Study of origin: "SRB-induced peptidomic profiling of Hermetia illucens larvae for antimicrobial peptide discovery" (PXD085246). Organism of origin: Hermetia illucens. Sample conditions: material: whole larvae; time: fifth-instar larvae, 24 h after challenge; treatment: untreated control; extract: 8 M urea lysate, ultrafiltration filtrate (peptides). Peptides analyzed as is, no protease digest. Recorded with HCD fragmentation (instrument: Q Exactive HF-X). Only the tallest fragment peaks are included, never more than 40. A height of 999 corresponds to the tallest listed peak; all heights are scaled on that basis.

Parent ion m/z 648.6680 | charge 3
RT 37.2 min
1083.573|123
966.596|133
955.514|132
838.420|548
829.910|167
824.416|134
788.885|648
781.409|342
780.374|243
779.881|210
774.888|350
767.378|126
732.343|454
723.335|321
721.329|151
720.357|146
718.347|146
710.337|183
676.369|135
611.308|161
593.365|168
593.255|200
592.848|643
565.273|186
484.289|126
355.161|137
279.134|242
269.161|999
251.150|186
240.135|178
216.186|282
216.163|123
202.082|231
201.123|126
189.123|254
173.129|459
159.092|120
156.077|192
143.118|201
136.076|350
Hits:
1. [-17.0265]-QKDTHQWANRNTIVHL 90%
Molecular formula: C85H130N28O25 | Calculated mass: 1942.9762 Da | Precursor error: +3.1 ppm | Matched intensity: 44% | Neutral mass: 1942.982 Da
Assignments:
m/z 269.16: y(2)
m/z 676.37: y(11) 2+
m/z 240.14: b(2)
m/z 355.16: b(3)
m/z 721.33: b(6)
m/z 732.34: b(12) 2+
m/z 788.89: b(13) 2+
m/z 838.42: b(14) 2+
m/z 251.15: y(2)-H2O
m/z 723.34: b(12)-H2O 2+
m/z 779.88: b(13)-H2O 2+
m/z 780.37: b(13)-NH3 2+
m/z 829.91: b(14)-NH3 2+
m/z 159.09: imm(W)